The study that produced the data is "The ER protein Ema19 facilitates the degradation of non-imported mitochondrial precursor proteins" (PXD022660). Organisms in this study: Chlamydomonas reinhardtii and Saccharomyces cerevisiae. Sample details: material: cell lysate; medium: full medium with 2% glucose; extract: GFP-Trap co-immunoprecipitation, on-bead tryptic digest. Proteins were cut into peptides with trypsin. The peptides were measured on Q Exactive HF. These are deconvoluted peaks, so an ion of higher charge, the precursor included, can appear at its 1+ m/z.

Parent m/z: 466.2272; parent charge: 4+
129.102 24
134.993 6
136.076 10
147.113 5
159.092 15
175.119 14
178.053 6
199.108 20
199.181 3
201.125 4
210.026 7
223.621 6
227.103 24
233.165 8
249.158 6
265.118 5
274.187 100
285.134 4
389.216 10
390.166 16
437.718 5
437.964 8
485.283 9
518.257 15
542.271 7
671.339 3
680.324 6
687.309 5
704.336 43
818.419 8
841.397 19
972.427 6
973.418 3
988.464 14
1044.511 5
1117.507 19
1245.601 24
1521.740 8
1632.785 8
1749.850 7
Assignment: GGPEYIKEFHWEDVR
Posterior probability: 0.99
Modifications: none
Molecular formula: C86H120N22O25
Monoisotopic mass: 1860.8795 Da
Error: +0.1 ppm
Observed mass: 1860.880 Da
Peak labels:
y(2)	274.187
y(5)	704.336
internal-PE	227.103
y(9)	1245.601
internal-PE-CO	199.108
y(6)	841.397
y(8)	1117.507
internal-PEY	390.166
imm. W	159.092
y(4)	518.257
y(1)	175.119
y(7)	988.464
imm. Y	136.076
y(3)	389.216
y(11)	1521.740
y(12)-H2O	1632.785
internal-KEFH	542.271
b(8)++	437.718
y(5)-NH3	687.309
internal-FH	285.134
y(10)-NH3++	671.339